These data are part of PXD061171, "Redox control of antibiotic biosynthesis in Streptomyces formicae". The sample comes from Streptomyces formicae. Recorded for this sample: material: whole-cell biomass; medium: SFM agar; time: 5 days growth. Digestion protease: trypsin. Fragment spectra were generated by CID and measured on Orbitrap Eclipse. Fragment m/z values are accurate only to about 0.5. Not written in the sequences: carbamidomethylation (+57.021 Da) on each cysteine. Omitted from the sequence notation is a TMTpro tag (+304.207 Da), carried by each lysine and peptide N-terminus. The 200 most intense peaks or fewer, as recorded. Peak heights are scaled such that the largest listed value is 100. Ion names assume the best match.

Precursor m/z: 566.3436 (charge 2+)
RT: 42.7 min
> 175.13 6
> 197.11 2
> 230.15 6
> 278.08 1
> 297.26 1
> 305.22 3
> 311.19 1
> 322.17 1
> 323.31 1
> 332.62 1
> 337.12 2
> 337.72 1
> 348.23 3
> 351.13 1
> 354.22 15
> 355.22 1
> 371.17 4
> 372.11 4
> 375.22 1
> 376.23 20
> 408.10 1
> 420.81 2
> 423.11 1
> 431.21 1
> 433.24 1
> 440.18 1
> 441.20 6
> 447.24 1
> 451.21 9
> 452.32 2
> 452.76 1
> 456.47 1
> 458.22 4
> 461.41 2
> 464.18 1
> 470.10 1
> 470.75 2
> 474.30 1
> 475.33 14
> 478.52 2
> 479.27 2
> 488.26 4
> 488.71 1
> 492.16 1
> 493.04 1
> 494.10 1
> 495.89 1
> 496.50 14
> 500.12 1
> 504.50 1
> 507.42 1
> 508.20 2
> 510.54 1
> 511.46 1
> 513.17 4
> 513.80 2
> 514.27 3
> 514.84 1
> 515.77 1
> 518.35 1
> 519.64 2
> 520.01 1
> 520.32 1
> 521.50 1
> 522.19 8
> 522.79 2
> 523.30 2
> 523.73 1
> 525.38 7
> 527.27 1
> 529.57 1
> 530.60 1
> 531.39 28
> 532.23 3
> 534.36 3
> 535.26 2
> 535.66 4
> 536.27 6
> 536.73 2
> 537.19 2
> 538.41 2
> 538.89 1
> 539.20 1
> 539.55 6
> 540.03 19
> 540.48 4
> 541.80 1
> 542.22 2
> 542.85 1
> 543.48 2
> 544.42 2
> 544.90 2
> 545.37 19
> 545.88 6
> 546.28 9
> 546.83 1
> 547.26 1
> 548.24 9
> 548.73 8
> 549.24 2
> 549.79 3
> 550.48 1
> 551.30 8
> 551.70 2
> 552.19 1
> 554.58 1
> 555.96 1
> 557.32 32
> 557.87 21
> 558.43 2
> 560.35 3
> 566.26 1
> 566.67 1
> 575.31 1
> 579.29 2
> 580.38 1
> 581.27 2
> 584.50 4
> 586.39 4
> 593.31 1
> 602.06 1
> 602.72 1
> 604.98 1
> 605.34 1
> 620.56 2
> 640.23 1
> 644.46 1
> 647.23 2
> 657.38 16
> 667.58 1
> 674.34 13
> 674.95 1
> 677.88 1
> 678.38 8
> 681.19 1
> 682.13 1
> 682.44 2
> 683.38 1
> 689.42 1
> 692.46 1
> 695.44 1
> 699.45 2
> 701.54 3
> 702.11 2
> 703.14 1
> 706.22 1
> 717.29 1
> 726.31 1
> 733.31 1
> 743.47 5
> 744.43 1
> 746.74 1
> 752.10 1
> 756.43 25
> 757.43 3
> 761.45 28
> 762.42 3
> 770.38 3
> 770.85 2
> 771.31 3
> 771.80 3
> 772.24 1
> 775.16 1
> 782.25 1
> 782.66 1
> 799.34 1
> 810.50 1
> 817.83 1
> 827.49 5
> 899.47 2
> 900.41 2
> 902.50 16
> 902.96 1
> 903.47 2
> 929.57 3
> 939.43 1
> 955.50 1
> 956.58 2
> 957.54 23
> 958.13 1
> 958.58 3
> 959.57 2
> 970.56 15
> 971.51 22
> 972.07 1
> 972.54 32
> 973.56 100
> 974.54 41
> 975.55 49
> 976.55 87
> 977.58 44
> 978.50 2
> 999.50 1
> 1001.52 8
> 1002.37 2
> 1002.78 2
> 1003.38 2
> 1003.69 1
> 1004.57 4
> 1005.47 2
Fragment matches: y1 175.13; y3 371.17; y4 458.22; y5 586.39; y6 657.38; y7 756.43; b1 376.23; b2 475.33; b4 674.34; b5 761.45; b7 957.54; y3-NH3 354.22; y4-NH3 441.20; b5-H2O 743.47; a1 348.23; a7 929.57; parent-H2O(2+) 557.32; y3-NH3+i 355.22; y7+i 757.43; b5+i 762.42
Proposed peptide: AVAQSPVR
Estimated confidence: 99%
Competing matches: none
Elemental formula: C43[13C]7H87N13[15N]2O14; Monoisotopic mass: 1130.6732 Da; Matched intensity: 21%; Bond coverage: 6 of 7; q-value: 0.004; Protein's organism: Streptomyces formicae; Precursor neutral mass: 1130.673 Da; Peptide ends: one end was not made by the enzyme; Stretches of unproven order: P6-V7